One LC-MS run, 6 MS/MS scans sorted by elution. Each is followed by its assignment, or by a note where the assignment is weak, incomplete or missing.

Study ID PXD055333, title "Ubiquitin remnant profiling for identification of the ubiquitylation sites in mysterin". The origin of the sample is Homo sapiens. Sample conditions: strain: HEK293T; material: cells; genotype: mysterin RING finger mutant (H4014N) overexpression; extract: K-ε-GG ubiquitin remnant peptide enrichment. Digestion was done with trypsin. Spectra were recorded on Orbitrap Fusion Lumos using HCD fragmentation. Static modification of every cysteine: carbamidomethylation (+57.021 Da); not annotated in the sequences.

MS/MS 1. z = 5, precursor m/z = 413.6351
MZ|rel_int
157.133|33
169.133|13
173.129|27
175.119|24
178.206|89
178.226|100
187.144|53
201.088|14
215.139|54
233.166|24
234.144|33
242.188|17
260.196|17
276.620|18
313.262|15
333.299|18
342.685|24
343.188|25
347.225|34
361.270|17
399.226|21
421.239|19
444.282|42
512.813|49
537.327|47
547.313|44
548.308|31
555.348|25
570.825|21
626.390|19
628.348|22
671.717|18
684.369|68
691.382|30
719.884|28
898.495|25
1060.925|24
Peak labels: 684.37 (y6), 547.31 (y5), 347.23 (y3), 234.14 (y2), 719.88 (y12(2+)), 898.50 (y8), 342.69 (y6(2+)), 570.83 (y9(2+)), 399.23 (y7(2+)), 626.39 (b6)
Hits:
1) AALKLEPSNK(+114.04)TIHAELSK	good
Mass error: +0.8 ppm | Backbone bonds with an ion: 8 of 17 | Observed mass: 2063.139 Da

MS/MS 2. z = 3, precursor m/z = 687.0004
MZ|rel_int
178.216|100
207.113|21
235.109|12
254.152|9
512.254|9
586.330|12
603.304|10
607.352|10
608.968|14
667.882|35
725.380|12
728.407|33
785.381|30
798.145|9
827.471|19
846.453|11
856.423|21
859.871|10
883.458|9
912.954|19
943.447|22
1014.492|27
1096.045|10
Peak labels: 785.38 (y7), 1014.49 (y10), 943.45 (y9), 856.42 (y8), 207.11 (a2), 912.95 (y16(2+)), 608.97 (y16(3+)), 235.11 (b2)
Hits:
1) FSPDGK(+114.04)WLASAADDHTVK	good
Mass error: -0.6 ppm | Backbone bonds with an ion: 5 of 17 | Observed mass: 2057.979 Da

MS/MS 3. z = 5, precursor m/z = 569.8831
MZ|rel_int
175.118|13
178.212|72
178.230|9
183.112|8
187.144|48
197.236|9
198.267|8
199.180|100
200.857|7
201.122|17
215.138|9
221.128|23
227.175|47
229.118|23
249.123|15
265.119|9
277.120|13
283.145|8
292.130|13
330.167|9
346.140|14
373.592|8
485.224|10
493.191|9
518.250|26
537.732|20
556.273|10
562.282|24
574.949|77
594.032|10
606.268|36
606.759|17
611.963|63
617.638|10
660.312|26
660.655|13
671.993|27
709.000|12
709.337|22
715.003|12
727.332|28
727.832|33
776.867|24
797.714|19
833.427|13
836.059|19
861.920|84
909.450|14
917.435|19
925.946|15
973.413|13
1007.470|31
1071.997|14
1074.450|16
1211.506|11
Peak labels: 199.18 (a2), 861.92 (y15(2+)), 574.95 (y15(3+)), 227.18 (b2), 606.27 (y11(2+)), 727.83 (y12(2+) iso1), 1007.47 (y17(2+)), 727.33 (y12(2+)), 671.99 (y17(3+)), 518.25 (y13(3+)), 562.28 (y5), 776.87 (y13(2+)), 221.13 (int. TF-CO), 229.12 (int. LD), 537.73 (y10(2+)), 836.06 (y21(3+)), 917.44 (y16-NH3(2+)), 797.71 (y20(3+)), 201.12 (int. LD-CO), 1074.45 (y10), 249.12 (int. TF), 925.95 (y16(2+)), 1072.00 (y18(2+)), 277.12 (int. FE), 292.13 (int. YQ), 973.41 (y9), 175.12 (y1), 715.00 (y18(3+)), 1211.51 (y11), 485.22 (y12(3+)), 617.64 (y16(3+)), 330.17 (int. LDT), 493.19 (int. DTFE)
Hits:
1) LLLDTFEYQGLVK(+114.04)HTGGCHCGAVR	firm
Mass error: -0.3 ppm | Backbone bonds with an ion: 14 of 23 | Observed mass: 2844.379 Da

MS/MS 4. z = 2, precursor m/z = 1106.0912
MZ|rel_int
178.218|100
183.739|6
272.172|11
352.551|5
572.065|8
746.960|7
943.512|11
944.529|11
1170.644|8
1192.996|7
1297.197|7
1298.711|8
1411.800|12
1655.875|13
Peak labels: 1411.80 (y13), 272.17 (y2), 943.51 (y9), 1298.71 (y12), 1170.64 (y11)
Hits:
1) GGK(+114.04)TVNELQNLSSAEVVVPR	good
Mass error: +1.1 ppm | Backbone bonds with an ion: 5 of 19 | Observed mass: 2210.168 Da

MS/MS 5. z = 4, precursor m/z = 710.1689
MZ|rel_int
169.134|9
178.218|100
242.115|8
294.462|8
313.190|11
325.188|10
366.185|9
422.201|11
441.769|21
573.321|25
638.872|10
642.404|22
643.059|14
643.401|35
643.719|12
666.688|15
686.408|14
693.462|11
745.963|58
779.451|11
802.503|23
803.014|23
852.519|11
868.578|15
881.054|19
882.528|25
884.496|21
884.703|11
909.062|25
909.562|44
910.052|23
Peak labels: 882.53 (y8), 573.32 (y5), 441.77 (y8(2+)), 686.41 (y6), 779.45 (b8), 422.20 (b5-NH3), 638.87 (y12(2+))
Hits:
1) GPNAVQLVK(+114.04)TTPLKPSPLPVIPDTIK	speculative
2) GPNAVQLVKTTPLK(+114.04)PSPLPVIPDTIK	speculative
Observed mass: 2836.646 Da

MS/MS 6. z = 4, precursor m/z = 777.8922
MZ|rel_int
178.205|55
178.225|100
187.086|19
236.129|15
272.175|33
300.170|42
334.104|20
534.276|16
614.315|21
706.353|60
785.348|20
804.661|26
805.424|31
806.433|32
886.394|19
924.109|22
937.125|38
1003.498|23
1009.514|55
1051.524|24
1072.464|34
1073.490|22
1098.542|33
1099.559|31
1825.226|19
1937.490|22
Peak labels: 706.35 (y6), 1009.51 (y9), 300.17 (b2), 937.13 (y23(3+)), 1098.54 (y18(2+)), 272.18 (a2), 806.43 (y7 iso1), 805.42 (y7), 534.28 (y4)
Hits:
1) LWFTLDHPPKDWAYSK(+114.04)GFVTADMIR	tentative
2) LWFTLDHPPK(+114.04)DWAYSKGFVTADMIR	tentative
Observed mass: 3107.540 Da